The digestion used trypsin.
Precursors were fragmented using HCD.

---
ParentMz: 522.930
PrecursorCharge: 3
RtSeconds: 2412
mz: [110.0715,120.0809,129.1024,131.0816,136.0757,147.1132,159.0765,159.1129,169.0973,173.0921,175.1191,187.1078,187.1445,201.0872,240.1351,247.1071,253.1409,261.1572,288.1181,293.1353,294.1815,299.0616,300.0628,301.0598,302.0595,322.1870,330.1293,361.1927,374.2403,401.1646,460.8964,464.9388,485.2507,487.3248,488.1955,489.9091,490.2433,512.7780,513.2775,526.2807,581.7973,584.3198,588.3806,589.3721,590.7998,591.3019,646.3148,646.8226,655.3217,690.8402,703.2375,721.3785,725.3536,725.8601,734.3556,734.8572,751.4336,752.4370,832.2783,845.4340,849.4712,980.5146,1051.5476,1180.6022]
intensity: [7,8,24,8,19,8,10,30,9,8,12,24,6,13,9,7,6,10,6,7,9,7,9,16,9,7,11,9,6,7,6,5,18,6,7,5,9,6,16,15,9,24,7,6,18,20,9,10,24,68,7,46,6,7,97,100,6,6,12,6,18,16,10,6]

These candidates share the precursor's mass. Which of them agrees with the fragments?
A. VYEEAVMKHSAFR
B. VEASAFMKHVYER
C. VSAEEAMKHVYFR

It's C: VSAEEAMKHVYFR. The counts of b and y ions that match are 3 for A, 4 for B and 16 for C.

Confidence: 99%
What each peak is: 175.1191 (y1); 322.1870 (y2); 485.2507 (y3); 584.3198 (y4); 721.3785 (y5); 361.1927 (y5++); 849.4712 (y6); 980.5146 (y7); 1051.5476 (y8); 526.2807 (y8++); 1180.6022 (y9); 590.7998 (y9++); 655.3217 (y10++); 690.8402 (y11++); 460.8964 (y11+++); 734.3556 (y12++); 489.9091 (y12+++); 187.1078 (b2); 581.7973 (y9-H2O++); 646.3148 (y10-H2O++); 725.3536 (y12-H2O++); 169.0973 (b2-H2O); 240.1351 (b3-H2O); 159.1129 (a2); 131.0816 (int SA-CO); 159.0765 (int SA); 173.0921 (int AE-CO); 201.0872 (int AE); 288.1181 (int SAE); 330.1293 (int AEE); 401.1646 (int AEEA); 110.0715 (immonium H); 120.0809 (immonium F); 136.0757 (immonium Y); 490.2433 (y12+++ 13C); 591.3019 (y9++ 13C); 725.8601 (y12-H2O++ 13C); 734.8572 (y12++ 13C)